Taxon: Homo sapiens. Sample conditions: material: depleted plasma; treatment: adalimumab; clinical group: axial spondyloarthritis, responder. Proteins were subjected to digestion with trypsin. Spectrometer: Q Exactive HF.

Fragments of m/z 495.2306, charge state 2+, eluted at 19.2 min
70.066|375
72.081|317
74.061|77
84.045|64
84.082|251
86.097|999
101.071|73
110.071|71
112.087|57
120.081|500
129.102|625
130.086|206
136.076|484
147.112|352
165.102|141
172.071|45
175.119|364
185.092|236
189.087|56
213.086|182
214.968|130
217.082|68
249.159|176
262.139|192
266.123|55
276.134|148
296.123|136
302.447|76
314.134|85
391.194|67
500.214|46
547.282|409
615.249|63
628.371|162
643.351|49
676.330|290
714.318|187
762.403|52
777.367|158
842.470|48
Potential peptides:
- DPTEGVTDR (prob. 99%)
PTMs: none
Calculated mass: 988.4462 Da
Matched intensity: 35%
Backbone bonds with an ion: 5 of 8
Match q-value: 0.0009
Residues the ladder does not order: D1-P2, G5-V6, T7-D8
Fragment matches: 70.066 = imm P; 72.081 = imm V; 74.061 = imm T; 84.045 = imm E-H2O; 112.087 = imm R-NH3; 175.119 = y1; 185.092 = a2; 213.086 = b2; 296.123 = b3-H2O; 314.134 = b3; 391.194 = y3; 547.282 = y5; 676.330 = y6; 777.367 = y7